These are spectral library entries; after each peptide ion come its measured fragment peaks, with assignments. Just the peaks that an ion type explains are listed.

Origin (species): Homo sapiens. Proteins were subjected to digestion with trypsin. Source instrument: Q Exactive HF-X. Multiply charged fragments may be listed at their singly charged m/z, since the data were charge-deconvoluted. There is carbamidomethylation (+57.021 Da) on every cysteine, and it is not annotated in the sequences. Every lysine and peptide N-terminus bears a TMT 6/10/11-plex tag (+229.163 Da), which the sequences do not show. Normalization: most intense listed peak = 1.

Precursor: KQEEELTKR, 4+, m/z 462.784
158.0924 | 0.028 [y_1-17]
175.1189 | 0.137 [y_1]
230.1701 | 0.211 [intact tag]
515.3505 | 0.027 [y_2-17]
559.4329 | 0.048 [a_1]
587.4277 | 0.030 [b_1]
616.3984 | 0.035 [y_3-17]
746.5084 | 0.099 [y_4]
816.5347 | 0.028 [a_3]
844.5293 | 0.064 [b_3]
875.5516 | 0.054 [y_5]
945.5756 | 0.040 [a_4]
973.5709 | 0.107 [b_4]
1004.5941 | 0.037 [y_6]
1074.6198 | 0.083 [a_5]
1102.6154 | 0.169 [b_5]
1848.1158 | 1.000 [parent]
ID confidence: confident

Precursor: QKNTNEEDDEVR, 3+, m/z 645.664
158.0924 | 0.071 [y_1-17]
175.1190 | 0.343 [y_1]
230.1701 | 0.210 [intact tag]
257.1611 | 0.038 [y_2-17]
274.1875 | 0.435 [y_2]
330.2336 | 0.036 [a_1]
358.2292 | 0.060 [b_1]
403.2299 | 0.186 [y_3]
518.2568 | 0.156 [y_4]
829.5302 | 0.059 [b_3]
1145.6699 | 0.037 [a_6]
1173.6638 | 0.166 [b_6]
1302.7070 | 0.065 [b_7]
1417.7314 | 0.174 [b_8]
1515.7372 | 0.058 [b_9-17]
1532.7599 | 0.484 [b_9]
1577.7610 | 0.045 [y_11]
1934.9847 | 1.000 [parent]
ID confidence: confident